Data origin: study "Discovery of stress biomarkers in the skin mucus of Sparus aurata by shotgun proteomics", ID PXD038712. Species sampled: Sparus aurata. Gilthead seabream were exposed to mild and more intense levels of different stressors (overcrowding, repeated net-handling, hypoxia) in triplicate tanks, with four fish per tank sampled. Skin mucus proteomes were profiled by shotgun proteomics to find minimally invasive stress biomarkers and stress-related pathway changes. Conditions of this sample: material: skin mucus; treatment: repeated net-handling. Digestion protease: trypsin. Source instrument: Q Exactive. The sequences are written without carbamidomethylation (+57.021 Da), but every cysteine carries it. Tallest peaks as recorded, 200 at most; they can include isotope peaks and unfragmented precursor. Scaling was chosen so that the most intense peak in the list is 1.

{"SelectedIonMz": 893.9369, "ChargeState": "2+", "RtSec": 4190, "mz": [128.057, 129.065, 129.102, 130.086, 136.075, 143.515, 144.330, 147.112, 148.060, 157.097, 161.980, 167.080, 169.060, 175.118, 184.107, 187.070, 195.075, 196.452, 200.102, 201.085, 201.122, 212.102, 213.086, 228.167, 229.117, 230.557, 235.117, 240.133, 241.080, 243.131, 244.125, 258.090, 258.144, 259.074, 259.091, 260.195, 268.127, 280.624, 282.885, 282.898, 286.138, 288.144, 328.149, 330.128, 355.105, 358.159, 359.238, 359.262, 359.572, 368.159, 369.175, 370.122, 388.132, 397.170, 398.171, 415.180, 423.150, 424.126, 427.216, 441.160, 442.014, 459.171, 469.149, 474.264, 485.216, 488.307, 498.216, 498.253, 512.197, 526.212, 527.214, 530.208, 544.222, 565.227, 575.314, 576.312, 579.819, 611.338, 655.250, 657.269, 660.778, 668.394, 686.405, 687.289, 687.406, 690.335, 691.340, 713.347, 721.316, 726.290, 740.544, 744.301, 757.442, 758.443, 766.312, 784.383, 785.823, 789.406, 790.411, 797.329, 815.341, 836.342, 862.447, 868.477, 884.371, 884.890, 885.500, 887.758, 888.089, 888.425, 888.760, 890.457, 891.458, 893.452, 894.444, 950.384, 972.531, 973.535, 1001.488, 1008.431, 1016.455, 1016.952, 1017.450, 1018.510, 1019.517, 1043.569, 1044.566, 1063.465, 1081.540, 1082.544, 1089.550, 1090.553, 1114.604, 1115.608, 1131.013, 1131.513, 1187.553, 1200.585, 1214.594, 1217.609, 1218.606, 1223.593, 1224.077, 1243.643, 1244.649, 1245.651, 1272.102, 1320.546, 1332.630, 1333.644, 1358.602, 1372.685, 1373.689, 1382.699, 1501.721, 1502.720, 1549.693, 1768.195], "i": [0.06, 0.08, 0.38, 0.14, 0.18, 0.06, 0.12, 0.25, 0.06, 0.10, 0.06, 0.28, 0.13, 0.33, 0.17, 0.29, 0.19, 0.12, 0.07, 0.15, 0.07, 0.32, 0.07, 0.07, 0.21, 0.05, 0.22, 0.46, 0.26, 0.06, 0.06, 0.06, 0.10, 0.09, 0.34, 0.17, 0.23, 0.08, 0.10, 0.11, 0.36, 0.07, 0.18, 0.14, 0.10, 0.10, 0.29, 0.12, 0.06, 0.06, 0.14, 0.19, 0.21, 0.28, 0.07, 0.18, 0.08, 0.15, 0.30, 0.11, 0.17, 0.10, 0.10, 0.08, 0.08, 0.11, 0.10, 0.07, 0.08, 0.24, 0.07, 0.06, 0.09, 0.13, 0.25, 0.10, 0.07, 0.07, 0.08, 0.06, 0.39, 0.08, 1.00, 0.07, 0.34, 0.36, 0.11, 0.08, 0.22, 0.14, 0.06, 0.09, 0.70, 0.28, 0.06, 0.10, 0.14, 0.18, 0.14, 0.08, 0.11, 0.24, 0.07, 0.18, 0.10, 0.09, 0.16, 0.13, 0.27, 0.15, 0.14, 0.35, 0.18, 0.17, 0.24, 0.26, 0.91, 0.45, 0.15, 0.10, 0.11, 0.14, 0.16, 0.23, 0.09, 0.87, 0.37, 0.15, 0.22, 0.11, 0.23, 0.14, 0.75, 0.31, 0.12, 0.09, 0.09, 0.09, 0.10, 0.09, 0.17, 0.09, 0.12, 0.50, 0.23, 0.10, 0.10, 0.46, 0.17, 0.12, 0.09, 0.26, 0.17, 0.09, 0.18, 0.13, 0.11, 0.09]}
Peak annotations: 129.102 y1-H2O, 130.086 y1-NH3, 147.112 y1, 169.060 b2-H2O, 187.070 b2, 258.144 a3, 260.195 y2, 268.127 b3-H2O, 286.138 b3, 328.149 internal PTE, 330.128 internal EEA, 358.159 internal VEE, 359.262 y3, 370.122 internal EEE-H2O, 388.132 internal EEE, 397.170 b4-H2O, 398.171 b4-H2O isotope, 415.180 b4, 427.216 internal PTEV, 459.171 internal EEEA, 488.307 y4, 526.212 b5-H2O, 527.214 b5-H2O isotope, 544.222 b5, 655.250 b6-H2O, 668.394 y6-H2O, 686.405 y6, 687.406 y6 isotope, 726.290 b7-H2O, 744.301 b7, 757.442 y7, 758.443 y7 isotope, 797.329 b8-H2O, 815.341 b8, 868.477 y8-NH3, 885.500 y8, 972.531 y9, 973.535 y9 isotope, 1043.569 y10, 1044.566 y10 isotope, 1114.604 y11, 1115.608 y11 isotope, 1243.643 y12, 1244.649 y12 isotope, 1245.651 y12 2nd isotope, 1372.685 y13, 1373.689 y13 isotope, 1501.721 y14, 1502.720 y14 isotope
Hits:
1. EGVEEEAASQAPTEVIK, 0.99
Chemical formula: C75H123N19O31; Calculated mass: 1785.8632 Da; Mass error: -2.2 ppm; Bond coverage: 14 of 16; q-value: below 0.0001; Protein: Kelch domain containing 4 (KLHDC4, A0A671UUZ0); Location: 378-394; Precursor neutral mass: 1785.859 Da; Stretches of unproven order: E1-G2, P12-T13